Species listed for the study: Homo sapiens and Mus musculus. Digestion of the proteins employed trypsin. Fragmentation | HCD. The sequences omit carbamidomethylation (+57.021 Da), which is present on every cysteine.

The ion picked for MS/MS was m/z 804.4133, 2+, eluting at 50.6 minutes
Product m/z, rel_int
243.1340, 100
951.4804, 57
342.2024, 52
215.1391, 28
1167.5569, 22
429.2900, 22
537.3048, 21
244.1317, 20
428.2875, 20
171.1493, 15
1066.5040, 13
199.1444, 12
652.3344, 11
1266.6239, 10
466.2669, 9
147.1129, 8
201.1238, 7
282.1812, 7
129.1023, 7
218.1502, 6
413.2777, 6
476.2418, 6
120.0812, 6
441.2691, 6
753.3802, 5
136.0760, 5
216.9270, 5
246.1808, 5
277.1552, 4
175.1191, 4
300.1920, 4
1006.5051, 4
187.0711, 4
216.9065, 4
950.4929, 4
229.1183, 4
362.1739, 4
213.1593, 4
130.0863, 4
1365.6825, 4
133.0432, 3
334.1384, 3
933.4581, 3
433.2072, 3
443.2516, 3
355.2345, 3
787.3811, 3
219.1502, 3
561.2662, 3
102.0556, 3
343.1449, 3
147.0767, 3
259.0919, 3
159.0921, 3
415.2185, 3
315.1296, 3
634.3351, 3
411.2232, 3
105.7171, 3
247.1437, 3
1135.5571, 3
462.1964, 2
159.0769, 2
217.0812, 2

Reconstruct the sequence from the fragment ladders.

Precursor m/z 804.4133 at 2+ works out to 1606.812 Da neutral mass.

From the C-terminus, the y series, with water plus one proton (19.018) as its origin:
y1 147.1129: +128.0951 = K
y2 246.1808: +99.0679 = V
y4 466.2669: +220.0861 = a gap that may be G + Y (this step gives no order)
y5 537.3048: +71.0379 = A
y6 652.3344: +115.0296 = a gap consistent with D
y7 753.3802: +101.0458 = T
y9 951.4804: +198.1002 = a gap that may be P + T (this step gives no order)
y10 1066.5040: +115.0236 = D
y11 1167.5569: +101.0529 = T
y12 1266.6239: +99.0670 = V
y13 1365.6825: +99.0586 = V
Remainder from the last y ion to MH+: 242.14 = a gap that may be E + L/I, or K + N (this step gives no order)

Starting from a proton (1.007), the b series reads from the N-terminus:
b2 243.1340: +242.1267 = a gap that may be E + L/I, or K + N (this step gives no order)
b3 342.2024: +99.0684 = V
b4 441.2691: +99.0667 = V

These steps get as far as [242.1267 Da]VVTD[198.1002 Da]T[115.0296 Da]A[220.0861 Da]VK, leaving the gaps open.

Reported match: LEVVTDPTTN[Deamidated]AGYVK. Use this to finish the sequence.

- LE: calculated 242.127, observed 242.1267
- PT: calculated 198.100, observed 198.1002
- N[Deamidated]: calculated 115.027, observed 115.0296
- GY: calculated 220.085, observed 220.0861
Its calculated mass is 1606.809 Da, and the precursor gives 1606.812.

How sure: 0.99
What each peak is: 147.1129 -> y_1, 246.1808 -> y_2, 466.2669 -> y_4, 537.3048 -> y_5, 652.3344 -> y_6, 753.3802 -> y_7, 951.4804 -> y_9, 476.2418 -> y_9++, 1066.5040 -> y_10, 1167.5569 -> y_11, 1266.6239 -> y_12, 1365.6825 -> y_13, 243.1340 -> b_2, 342.2024 -> b_3, 441.2691 -> b_4, 129.1023 -> y_1-H2O, 130.0863 -> y_1-NH3, 933.4581 -> y_9-H2O, 215.1391 -> a_2, 413.2777 -> a_4, 159.0769 -> internal N[Deamidated]A-CO, 171.1493 -> internal VV-CO, 187.0711 -> internal N[Deamidated]A, 199.1444 -> internal VV, 201.1238 -> internal VT, 217.0812 -> internal TD, 229.1183 -> internal EV, 282.1812 -> internal VVT-H2O, 300.1920 -> internal VVT, 415.2185 -> internal VVTD, 102.0556 -> immonium E, 136.0760 -> immonium Y